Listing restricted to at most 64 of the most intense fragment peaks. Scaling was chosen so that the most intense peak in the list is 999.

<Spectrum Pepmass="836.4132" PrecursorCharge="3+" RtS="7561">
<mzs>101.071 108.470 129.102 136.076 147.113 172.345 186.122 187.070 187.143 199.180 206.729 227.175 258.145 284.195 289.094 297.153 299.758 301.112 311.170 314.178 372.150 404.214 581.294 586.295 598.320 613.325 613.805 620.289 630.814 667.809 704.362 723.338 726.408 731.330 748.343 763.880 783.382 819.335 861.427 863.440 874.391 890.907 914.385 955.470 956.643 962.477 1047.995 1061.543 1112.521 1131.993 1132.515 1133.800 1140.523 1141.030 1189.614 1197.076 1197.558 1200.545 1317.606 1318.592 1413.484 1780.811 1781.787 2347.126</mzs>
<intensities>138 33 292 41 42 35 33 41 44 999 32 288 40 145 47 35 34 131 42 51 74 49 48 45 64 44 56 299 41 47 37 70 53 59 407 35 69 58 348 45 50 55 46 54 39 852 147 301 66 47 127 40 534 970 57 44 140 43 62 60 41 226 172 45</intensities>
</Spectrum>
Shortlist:
  ILGENAKPNYGC[Carbamidomethyl]QVTIQSEQEK selected as M+1	0.90
Chemical formula: C106H172N30O38S | Theoretical neutral mass: 2505.2170 Da | Share of listed intensity explained: 79% | Taxon: Homo sapiens | Neutral mass: 2506.218 Da (M+1 peak)
Peak assignments: 199.180 a2+, 1141.030 y20++ 13C, 962.477 y8+, 1140.523 y20++, 748.343 y6+, 861.427 y7+, 1061.543 y9+, 620.289 y5+, 129.102 y1-H2O+, 227.175 b2+, 1780.811 y15+, 284.195 b3+, 101.071 Q immonium, 301.112 GEN internal, 372.150 GENA internal, 723.338 b13++, 598.320 b6+, 1317.606 b12+, 731.330 y6-NH3+, 1189.614 y10+, 890.907 y15++, 726.408 b7+, 404.214 y3+, 581.294 b6-NH3+, 289.094 C[Carbamidomethyl]Q internal, 586.295 y10-H2O++, 1197.076 y21++, 147.113 y1+, 136.076 Y immonium, 187.070 GE internal, 258.145 y2-H2O+, 763.880 b14-H2O++

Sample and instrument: Sampled organism(s): Homo sapiens. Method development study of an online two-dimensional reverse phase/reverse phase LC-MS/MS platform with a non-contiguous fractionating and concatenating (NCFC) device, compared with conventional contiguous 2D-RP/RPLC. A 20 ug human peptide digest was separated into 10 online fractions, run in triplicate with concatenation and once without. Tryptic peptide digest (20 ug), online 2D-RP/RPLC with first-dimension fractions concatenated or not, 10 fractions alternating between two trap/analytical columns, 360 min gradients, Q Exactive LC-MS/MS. Experimental condition: fraction: 05. Enzymatic digestion was performed using trypsin. Spectra were acquired by HCD fragmentation.